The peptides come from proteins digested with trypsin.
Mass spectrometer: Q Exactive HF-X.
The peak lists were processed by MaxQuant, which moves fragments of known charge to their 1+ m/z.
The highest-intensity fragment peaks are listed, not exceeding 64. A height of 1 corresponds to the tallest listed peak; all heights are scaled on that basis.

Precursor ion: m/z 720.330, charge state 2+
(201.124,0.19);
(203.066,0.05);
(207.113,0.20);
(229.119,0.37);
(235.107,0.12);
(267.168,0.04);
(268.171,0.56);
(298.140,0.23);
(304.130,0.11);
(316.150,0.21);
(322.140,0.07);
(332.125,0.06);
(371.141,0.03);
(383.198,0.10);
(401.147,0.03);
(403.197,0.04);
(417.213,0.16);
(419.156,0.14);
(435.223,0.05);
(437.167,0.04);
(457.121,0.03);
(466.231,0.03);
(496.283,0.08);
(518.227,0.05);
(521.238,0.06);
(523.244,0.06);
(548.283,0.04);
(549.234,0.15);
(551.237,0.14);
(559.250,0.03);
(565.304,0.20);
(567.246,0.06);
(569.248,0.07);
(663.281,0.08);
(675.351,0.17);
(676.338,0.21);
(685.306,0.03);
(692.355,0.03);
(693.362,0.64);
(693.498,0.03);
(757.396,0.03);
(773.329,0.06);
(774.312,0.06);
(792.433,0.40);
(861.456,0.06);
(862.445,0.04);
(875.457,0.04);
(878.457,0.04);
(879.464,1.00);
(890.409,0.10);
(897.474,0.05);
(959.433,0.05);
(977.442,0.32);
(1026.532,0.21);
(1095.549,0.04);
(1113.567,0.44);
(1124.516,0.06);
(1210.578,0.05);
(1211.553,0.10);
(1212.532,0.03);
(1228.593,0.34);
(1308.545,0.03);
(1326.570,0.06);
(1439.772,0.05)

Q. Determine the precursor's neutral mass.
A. That works out to 1438.645 Da: (m/z − 1.00728) × 2.

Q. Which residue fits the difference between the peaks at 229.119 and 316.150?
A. Observed 87.031, residue mass 87.032, matched to serine (S).

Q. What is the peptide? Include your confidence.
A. IDSFSVQS[Phospho]LDSR[Label:13C(6)] (confident, 99%)

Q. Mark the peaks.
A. 201.124 -> a2, 203.066 -> internal DS, 207.113 -> internal SF-CO, 229.119 -> b2, 235.107 -> internal SF, 268.171 -> y2, 298.140 -> b3-H2O, 304.130 -> internal SFS-H2O, 316.150 -> b3, 322.140 -> internal SFS, 383.198 -> y3, 437.167 -> internal DSFS, 496.283 -> y4, 565.304 -> y5-H3PO4, 663.281 -> y5, 693.362 -> y6-H3PO4, 773.329 -> y6-H2O, 774.312 -> y6-NH3, 792.433 -> y7-H3PO4, 879.464 -> y8-H3PO4, 890.409 -> y7, 959.433 -> y8-H2O, 977.442 -> y8, 1026.532 -> y9-H3PO4, 1113.567 -> y10-H3PO4, 1124.516 -> y9, 1228.593 -> y11-H3PO4, 1326.570 -> y11

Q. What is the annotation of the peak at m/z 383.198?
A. mz=383.198; ion=y3; description=the last 3 residues (DSR), charge 1+

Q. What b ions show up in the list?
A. b2 and b3.